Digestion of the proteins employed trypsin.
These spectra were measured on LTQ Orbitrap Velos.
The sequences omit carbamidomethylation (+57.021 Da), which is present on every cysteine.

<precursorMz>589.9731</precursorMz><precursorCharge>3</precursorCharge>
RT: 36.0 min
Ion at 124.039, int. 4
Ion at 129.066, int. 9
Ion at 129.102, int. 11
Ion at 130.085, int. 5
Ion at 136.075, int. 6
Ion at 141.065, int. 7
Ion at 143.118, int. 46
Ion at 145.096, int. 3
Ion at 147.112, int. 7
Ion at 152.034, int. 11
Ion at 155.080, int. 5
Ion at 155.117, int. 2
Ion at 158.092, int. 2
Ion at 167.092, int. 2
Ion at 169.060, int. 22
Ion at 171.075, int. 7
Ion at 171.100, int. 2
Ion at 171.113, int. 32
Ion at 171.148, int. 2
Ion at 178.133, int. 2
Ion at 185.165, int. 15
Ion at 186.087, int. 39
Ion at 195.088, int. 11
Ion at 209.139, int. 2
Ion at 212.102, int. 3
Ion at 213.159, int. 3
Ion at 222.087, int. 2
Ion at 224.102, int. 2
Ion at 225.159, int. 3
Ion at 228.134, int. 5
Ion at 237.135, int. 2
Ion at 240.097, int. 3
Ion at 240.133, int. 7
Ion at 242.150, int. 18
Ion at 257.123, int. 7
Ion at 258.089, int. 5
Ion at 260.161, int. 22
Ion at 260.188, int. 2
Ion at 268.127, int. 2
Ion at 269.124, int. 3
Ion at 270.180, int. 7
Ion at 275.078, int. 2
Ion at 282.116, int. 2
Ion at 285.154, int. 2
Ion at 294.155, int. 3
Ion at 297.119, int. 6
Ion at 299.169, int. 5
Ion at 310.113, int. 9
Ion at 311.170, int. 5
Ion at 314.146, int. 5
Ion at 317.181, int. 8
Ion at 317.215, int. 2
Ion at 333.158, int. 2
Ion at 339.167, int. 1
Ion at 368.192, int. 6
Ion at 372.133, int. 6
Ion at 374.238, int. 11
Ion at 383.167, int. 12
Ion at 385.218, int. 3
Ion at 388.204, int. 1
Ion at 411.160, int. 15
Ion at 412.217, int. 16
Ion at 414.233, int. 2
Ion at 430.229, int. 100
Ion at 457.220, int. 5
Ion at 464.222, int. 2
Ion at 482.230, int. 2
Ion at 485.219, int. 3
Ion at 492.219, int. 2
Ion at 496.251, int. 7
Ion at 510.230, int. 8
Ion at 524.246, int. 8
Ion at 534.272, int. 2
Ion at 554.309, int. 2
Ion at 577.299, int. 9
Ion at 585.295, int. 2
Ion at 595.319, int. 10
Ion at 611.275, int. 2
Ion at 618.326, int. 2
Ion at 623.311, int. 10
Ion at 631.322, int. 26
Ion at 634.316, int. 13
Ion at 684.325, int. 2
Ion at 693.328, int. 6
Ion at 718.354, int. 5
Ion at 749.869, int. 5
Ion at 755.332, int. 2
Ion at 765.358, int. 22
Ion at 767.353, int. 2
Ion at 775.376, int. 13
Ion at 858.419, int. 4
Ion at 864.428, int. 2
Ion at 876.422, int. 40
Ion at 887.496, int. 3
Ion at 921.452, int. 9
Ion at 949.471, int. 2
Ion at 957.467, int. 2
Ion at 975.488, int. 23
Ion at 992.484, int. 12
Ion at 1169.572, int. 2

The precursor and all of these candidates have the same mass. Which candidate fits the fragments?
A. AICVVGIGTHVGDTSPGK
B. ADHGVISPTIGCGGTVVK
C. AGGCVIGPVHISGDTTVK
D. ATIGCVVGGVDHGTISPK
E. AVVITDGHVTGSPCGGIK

E, sequence AVVITDGHVTGSPCGGIK.

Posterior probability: 99%
Peak annotations: 147.11 (y1), 317.22 (y3), 374.24 (y4), 534.27 (y5), 631.32 (y6), 718.35 (y7), 775.38 (y8), 876.42 (y9), 975.49 (y10), 1169.57 (y12), 585.30 (y12^2), 693.33 (y14^2), 749.87 (y15^2), 171.11 (b2), 270.18 (b3), 129.10 (y1-H2O), 130.09 (y1-NH3), 858.42 (y9-H2O), 957.47 (y10-H2O), 684.33 (y14-H2O^2), 388.20 (b8-H2O^2), 143.12 (a2), 228.13 (int. GGI), 294.16 (int. GHV), 310.11 (int. DGH), 372.13 (int. PCGG), 411.16 (int. TDGH), 485.22 (int. PCGGI)